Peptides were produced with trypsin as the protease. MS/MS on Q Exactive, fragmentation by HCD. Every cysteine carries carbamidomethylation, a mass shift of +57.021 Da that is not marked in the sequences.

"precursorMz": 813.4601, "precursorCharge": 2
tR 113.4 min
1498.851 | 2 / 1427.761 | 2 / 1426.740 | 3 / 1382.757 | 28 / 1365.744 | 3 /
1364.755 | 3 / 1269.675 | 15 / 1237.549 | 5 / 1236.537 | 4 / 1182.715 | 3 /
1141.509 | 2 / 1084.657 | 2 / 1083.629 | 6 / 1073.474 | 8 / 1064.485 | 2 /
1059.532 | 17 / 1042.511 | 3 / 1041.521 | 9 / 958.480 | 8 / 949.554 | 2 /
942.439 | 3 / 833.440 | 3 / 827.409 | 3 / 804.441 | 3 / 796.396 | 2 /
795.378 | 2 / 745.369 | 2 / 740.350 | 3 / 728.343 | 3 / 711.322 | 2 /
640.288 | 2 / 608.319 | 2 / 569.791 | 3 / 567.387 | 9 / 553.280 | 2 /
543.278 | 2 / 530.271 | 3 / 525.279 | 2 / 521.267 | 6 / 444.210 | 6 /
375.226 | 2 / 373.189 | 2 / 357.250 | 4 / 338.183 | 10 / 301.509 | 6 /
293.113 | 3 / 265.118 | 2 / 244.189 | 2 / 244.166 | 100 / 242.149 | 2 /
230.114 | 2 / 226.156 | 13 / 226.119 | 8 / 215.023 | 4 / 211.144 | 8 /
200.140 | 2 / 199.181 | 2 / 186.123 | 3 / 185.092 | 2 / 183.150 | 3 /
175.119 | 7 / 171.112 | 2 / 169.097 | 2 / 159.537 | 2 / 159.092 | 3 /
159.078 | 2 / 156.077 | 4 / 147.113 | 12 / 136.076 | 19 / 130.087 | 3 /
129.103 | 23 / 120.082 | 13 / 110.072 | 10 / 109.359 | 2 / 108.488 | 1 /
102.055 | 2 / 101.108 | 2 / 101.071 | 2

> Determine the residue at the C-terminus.
K (lysine).

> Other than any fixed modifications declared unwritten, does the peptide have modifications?
No, there is none to report.

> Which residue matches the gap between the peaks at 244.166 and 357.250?
A gap of 113.084 fits leucine or isoleucine (L/I), residue mass 113.084.

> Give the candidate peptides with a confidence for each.
KAEDVNTSLTPLIPK
Conf.: firm, 99%

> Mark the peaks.
147.113: y(1) +K, 244.166: y(2) +P, 357.250: y(3) +I, 567.387: y(5) +PL, 1182.715: y(11), 200.140: b(2) +KA, 444.210: b(4) +ED, 543.278: b(5) +V, 958.480: b(9), 1059.532: b(10) +T, 530.271: b(10)²⁺, 1269.675: b(12) +PL, 1382.757: b(13) +I, 129.103: y(1)-H2O, 130.087: y(1)-NH3, 226.156: y(2)-H2O, 640.288: b(6)-NH3, 1041.521: b(10)-H2O, 1042.511: b(10)-NH3, 521.267: b(10)-H2O²⁺, 569.791: b(11)-H2O²⁺, 1364.755: b(13)-H2O, 101.108: a(1), 183.150: int. PL-CO, 211.144: int. PL, 102.055: imm. E

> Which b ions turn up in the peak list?
b2, b4, b5, b9, b10, b12 and b13.

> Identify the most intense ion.
The peak at m/z 244.166 is the ion y(2), which here means the last 2 residues (PK), charge 1+.

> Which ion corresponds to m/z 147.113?
m/z 147.113 is due to y(1), that is, the last residue (K), charge 1+.

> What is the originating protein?
RRP1B protein (RCJMB04_2g2, Q5F481, Gallus gallus), residues 508 to 522 (other genes whose proteins hold it: 1).